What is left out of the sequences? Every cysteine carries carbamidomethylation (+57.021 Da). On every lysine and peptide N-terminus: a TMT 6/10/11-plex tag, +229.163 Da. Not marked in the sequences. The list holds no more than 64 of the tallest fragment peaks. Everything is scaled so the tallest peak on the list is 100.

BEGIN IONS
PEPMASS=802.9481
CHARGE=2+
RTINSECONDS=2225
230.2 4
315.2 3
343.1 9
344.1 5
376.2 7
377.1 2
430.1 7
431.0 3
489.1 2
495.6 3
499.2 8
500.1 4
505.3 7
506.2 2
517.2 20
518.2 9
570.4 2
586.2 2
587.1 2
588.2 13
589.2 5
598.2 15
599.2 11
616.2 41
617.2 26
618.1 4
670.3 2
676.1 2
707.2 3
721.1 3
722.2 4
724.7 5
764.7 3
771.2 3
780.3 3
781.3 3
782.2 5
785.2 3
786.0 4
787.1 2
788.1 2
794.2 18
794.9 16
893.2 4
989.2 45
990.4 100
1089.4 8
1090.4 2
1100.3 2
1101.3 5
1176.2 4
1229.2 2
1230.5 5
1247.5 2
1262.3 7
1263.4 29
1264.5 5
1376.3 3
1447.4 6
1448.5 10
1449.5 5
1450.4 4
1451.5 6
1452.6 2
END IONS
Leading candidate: ISSVPGNSEEK - 0.99
Molecular formula: C63[13C]8H119N15[15N]2O24
Precursor error: -0.4 ppm
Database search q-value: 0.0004
From protein: G protein-activated inward rectifier potassium channel 1 (Kcnj3, P63250)
Position in protein: 440-450
Precursor neutral mass: 1603.882 Da
Stretches of unproven order: P5-N7, S8-E9
Annotation: 315.2 -> a1, 343.1 -> b1, 376.2 -> y1, 377.1 -> y1 iso1, 430.1 -> b2, 489.1 -> a3, 499.2 -> b3-H2O, 505.3 -> y2, 506.2 -> y2 iso1, 517.2 -> b3, 518.2 -> b3 iso1, 588.2 -> a4 or y9(2+), 598.2 -> b4-H2O, 616.2 -> b4, 721.1 -> y4, 794.9 -> precursor-NH3(2+), 989.2 -> y7, 1100.3 -> b9

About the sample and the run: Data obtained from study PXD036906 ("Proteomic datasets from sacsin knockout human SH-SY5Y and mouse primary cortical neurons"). Species of origin: Mus musculus. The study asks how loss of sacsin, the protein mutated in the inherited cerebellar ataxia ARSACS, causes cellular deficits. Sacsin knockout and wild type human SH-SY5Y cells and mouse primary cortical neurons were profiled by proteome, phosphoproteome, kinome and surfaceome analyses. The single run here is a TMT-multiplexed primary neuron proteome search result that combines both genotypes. Digestion of the proteins employed trypsin. Fragmentation: CID. Fragment tolerance: 0.5 m/z.